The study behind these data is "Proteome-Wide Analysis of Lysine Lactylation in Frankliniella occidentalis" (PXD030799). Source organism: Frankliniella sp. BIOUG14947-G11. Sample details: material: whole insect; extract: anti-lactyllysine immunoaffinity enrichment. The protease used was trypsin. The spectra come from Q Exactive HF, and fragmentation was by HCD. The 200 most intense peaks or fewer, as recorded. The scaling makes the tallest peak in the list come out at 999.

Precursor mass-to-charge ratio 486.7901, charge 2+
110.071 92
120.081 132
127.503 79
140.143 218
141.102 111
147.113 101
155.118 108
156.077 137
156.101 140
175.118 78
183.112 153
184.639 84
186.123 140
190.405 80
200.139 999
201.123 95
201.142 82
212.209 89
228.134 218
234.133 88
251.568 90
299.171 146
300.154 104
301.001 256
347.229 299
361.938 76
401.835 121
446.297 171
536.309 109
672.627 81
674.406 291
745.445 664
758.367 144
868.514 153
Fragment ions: y1+ +K at 147.11; y2+ +K[+72.0211] at 347.23; y3+ +V at 446.30; y5+ +DL at 674.41; y6+ +A at 745.45; b2+ +NL at 228.13; b3+ +A at 299.17; a2+ at 200.14; internal LAD at 300.15; a2+ isotope at 201.14
Likeliest peptide: NLADLVK[+72.0211]K
Match confidence: fairly high, 85%
Could also be: NLADLVKK[+72.0211], very low, 5%
The doubt is over which residue is modified.
Bonds covered: 5 of 7 | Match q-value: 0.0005